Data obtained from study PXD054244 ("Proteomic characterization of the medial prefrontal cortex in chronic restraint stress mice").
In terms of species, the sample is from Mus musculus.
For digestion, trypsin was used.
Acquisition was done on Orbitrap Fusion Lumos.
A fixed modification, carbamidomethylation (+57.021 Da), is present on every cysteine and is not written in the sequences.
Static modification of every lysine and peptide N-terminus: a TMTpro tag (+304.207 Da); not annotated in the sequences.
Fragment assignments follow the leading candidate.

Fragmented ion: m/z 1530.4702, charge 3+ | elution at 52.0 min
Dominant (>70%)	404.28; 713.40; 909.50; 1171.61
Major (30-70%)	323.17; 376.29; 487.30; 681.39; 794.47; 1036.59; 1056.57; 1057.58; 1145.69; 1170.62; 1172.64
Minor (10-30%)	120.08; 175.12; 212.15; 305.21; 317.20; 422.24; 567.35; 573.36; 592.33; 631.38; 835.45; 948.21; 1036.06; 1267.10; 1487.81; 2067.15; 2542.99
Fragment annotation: b5 (909.50) | b1 (404.28) | y7 (713.40) | b7 (1170.62) | b3 (681.39) | internal-PPQ (323.17) | y8 (1145.69) | b6 (1056.57) | y5 (487.30) | a1 (376.29) | b4 (794.47) | b2 (567.35) | internal-PPQV (422.24) | y8^2 (573.36) | y1 (175.12) | cleaved tag (305.21) | imm(F) (120.08) | y3 (317.20)
Putative peptide: VYNLDFNPPQVQGIDDITGEPLVQQEDDKPEAVAAR
Posterior probability: 90%
Mods: only the fixed ones | Formula: C190[13C]14H320N48[15N]4O67 | Precursor mass error: +6.6 ppm | Cleavages seen: 12 of 35 | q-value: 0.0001 | From protein: Adenylate kinase 4, mitochondrial (Ak4, Q9WUR9) | Protein's organism: Mus musculus | Observed mass: 4588.389 Da